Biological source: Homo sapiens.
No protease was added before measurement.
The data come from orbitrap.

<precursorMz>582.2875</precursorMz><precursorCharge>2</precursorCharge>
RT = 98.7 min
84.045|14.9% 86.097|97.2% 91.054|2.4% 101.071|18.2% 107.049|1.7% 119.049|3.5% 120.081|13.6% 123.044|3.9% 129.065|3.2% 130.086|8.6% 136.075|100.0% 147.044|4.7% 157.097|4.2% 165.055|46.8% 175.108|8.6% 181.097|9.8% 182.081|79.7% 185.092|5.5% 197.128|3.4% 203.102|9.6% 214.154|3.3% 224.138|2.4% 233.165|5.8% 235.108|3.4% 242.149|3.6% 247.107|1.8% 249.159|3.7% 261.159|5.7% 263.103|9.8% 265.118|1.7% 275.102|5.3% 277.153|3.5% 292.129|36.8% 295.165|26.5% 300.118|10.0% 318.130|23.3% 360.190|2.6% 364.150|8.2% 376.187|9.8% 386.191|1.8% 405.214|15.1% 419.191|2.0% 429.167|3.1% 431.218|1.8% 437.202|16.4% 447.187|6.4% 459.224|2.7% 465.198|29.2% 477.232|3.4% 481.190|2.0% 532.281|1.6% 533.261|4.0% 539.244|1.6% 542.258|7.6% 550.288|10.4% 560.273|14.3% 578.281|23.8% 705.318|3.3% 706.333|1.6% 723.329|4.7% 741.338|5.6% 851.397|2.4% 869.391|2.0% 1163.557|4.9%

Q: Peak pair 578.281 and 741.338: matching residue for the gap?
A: The gap comes to 163.057. The residue that fits is tyrosine (Y), residue mass 163.063.

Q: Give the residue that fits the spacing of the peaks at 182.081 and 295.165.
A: A gap of 113.084 fits leucine or isoleucine (L/I), residue mass 113.084.

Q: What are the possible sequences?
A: TTDFIYQLY (99%)

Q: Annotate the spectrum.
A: y1 at 182.081, y2 at 295.165, b2 at 203.102, b3 at 318.130, b4 at 465.198, b5 at 578.281, b6 at 741.338, y2-H2O at 277.153, y3-H2O at 405.214, b2-H2O at 185.092, b3-H2O at 300.118, b4-H2O at 447.187, b5-H2O at 560.273, b6-H2O at 723.329, b7-H2O at 851.397, a2 at 175.108, a4 at 437.202, a5 at 550.288, precursor at 1163.557, int. QL-CO at 214.154, int. FI-CO at 233.165, int. DF-CO at 235.108, int. QL at 242.149, int. FI at 261.159, int. DF at 263.103, int. YQ at 292.129, int. TDF at 364.150, int. DFI at 376.187, int. TDFI at 477.232, imm. Q-NH3 at 84.045, imm. L/I at 86.097, imm. Q at 101.071, imm. F at 120.081, imm. Y at 136.075

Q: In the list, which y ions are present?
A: y1 and y2.

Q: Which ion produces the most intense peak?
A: The ion observed at m/z 136.075 is imm. Y. It represents the immonium ion of tyrosine.

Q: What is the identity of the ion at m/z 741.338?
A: m/z 741.338 is b6: the first 6 residues (TTDFIY), charge 1+.

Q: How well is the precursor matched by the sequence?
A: The error is +5.0 ppm, given a calculated m/z of 582.2846.